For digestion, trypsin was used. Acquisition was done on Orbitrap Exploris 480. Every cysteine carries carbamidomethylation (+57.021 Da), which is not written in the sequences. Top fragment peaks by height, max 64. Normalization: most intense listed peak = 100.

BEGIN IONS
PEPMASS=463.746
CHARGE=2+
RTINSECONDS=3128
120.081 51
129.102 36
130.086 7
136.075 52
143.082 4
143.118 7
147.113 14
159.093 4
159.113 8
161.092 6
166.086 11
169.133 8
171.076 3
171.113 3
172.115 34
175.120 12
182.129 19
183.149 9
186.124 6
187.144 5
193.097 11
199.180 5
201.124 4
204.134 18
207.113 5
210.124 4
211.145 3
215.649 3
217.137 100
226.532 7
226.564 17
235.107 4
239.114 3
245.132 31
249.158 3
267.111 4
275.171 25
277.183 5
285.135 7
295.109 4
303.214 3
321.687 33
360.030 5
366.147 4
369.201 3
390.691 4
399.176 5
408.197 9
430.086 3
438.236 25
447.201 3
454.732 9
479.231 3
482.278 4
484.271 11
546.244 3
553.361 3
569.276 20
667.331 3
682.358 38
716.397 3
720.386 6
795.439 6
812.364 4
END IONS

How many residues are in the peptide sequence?
The peptide has 8 residues.

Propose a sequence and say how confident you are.
MIIMYAGK - near certain

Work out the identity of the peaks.
129.102	y1-H2O
130.086	y1-NH3
136.075	imm(Y)
147.113	y1
186.124	y2-H2O
204.134	y2
207.113	internal YA-CO
217.137	a2
235.107	internal YA
245.132	b2
275.171	y3
295.109	internal MY
366.147	internal MYA
408.197	internal IMY
438.236	y4
479.231	internal IMYA
569.276	y5
682.358	y6
795.439	y7

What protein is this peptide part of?
Oligopeptide/dipeptide ABC transporter, ATP-binding protein (Ferpe_0406, H9UAK3), residues 229 to 236.

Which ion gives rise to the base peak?
mz=217.137; ion=a2; description=the first 2 residues (MI), charge 1+, minus CO